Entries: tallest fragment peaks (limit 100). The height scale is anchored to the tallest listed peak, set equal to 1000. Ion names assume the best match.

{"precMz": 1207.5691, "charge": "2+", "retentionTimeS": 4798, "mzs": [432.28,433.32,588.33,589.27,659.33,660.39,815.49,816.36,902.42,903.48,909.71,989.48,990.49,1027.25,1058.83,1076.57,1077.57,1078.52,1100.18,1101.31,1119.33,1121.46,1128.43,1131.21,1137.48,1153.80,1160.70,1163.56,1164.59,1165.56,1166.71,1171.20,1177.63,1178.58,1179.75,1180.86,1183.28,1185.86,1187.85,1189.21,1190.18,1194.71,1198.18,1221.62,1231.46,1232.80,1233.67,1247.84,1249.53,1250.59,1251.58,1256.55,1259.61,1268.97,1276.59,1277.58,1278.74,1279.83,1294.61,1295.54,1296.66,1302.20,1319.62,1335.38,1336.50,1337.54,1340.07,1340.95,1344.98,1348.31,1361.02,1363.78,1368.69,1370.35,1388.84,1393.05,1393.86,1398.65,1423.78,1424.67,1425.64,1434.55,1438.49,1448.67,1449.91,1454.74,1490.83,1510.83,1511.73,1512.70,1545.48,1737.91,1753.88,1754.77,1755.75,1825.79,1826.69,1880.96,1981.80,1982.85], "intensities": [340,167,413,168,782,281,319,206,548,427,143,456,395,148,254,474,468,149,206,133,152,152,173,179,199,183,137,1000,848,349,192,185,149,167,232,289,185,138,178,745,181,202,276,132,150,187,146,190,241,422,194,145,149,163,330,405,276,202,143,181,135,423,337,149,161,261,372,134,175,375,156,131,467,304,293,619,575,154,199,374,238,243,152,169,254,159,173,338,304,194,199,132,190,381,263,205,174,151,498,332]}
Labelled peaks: {"432.28": "y4", "588.33": "y6 +GV", "659.33": "y7 +A", "815.49": "y9 +GV", "902.42": "y10 +S", "989.48": "y11 +S", "1076.57": "y12 +S", "1163.56": "y13 +S", "1276.59": "y14 +L", "1423.78": "y15 +F", "1510.83": "y16 +S", "1259.61": "y14-NH3", "589.27": "y6 13C", "660.39": "y7 13C", "816.36": "y9 13C", "1164.59": "y13 13C", "1511.73": "y16 13C"}
Plausible peptides:
1. DCLAPSTLCSFLSSSSGVAGVGAER: 90%
Mods: none | Chemical formula: C100H164N28O37S2 | Protein match: Calcium/calmodulin-dependent protein kinase type 1D (Camk1d, Q8BW96) | Protein positions: 346-370 | Organism: Mus musculus | Precursor neutral mass: 2413.124 Da | Residues the ladder does not order: D1-C9, G17-V18, G20-V21, G22-R25

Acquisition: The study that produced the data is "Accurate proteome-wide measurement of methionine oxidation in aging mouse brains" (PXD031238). Species sampled: Mus musculus. Sample details: strain: C57BL/6; material: brain cortex. For digestion, trypsin was used. Which instrument and fragmentation? Orbitrap Fusion Lumos and CID. Fragment masses are of low resolution, good to about 0.5 m/z.